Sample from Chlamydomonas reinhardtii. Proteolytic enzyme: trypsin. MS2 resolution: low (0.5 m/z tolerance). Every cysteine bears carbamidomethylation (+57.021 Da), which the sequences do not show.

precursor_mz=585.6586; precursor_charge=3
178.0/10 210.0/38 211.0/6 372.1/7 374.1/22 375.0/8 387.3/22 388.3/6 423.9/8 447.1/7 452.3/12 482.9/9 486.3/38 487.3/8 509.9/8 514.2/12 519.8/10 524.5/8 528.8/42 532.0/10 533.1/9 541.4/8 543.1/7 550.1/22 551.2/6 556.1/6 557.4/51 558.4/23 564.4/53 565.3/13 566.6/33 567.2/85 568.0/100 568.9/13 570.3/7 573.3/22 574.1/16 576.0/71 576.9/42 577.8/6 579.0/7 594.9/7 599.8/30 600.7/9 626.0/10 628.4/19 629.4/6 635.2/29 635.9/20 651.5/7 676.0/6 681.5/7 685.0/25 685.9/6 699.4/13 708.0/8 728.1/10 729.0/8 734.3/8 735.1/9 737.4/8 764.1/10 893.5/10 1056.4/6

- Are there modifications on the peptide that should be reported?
  Yes, the peptide carries oxidation on M10.

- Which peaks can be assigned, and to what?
  567.2 (b5); 564.4 (b11++); 557.4 (y5); 528.8 (b10++); 486.3 (y4); 566.6 (y11++); 599.8 (b12++); 635.2 (b13++); 685.0 (b14++); 558.4 (y5 M+1); 387.3 (y3); 628.4 (y6); 699.4 (y7); 452.3 (y9++); 519.8 (b10-H2O++); 423.9 (y8++); 509.9 (y10++); 734.3 (b15++); 487.3 (y4 M+1); 594.9 (y12++); 681.5 (y7-H2O); 1056.4 (b10); 629.4 (y6 M+1); 676.0 (b14-H2O++); 388.3 (y3 M+1)

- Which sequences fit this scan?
  IPAVWGIDGM(+15.99)AAAVVLR
Match probability: 99%

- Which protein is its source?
  Pherophorin domain-containing protein (CHLRE_09g389050v5, A0A2K3DDN3), residues 1694 to 1710; number of other genes with the same peptide: 1.

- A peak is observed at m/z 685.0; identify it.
  The peak at m/z 685.0 is assigned to b14++, which represents the first 14 residues (IPAVWGIDGMAAAV), charge 2+.